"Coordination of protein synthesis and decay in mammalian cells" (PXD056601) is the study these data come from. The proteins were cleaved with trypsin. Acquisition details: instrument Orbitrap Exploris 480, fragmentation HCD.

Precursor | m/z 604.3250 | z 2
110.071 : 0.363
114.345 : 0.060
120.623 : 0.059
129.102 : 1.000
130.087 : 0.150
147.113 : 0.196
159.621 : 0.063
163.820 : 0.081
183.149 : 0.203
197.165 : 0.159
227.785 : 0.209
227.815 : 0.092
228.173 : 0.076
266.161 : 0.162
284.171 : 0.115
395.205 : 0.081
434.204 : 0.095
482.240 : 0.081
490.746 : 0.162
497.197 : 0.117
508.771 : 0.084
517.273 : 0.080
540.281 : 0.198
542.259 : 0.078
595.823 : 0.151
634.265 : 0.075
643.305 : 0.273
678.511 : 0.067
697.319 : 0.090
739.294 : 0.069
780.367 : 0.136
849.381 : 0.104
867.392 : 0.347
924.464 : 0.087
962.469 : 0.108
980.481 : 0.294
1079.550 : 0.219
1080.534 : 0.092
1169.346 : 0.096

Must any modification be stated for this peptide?
No, there is none to report.

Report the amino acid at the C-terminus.
K (lysine).

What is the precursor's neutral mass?
1206.635 Da, which is the difference m/z − 1.00728 multiplied by 2.

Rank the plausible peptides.
KVLSHTEEHK [99%]

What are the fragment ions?
H immonium 110.071, y1-H2O 129.102, y1-NH3 130.087, y1 147.113, b2 228.173, y2-H2O 266.161, y2 284.171, y3-H2O 395.205, y7++ 434.204, y8++ 490.746, HTEE internal 497.197, y9++ 540.281, y4 542.259, precursor-NH3++ 595.823, y5 643.305, y6 780.367, y7-H2O 849.381, y7 867.392, b8 924.464, y8-H2O 962.469, y8 980.481, y9 1079.550

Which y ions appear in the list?
y1, y2, y4, y5, y6, y7, y8 and y9.

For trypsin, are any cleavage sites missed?
Cleavage was missed after K1, for a total of 1.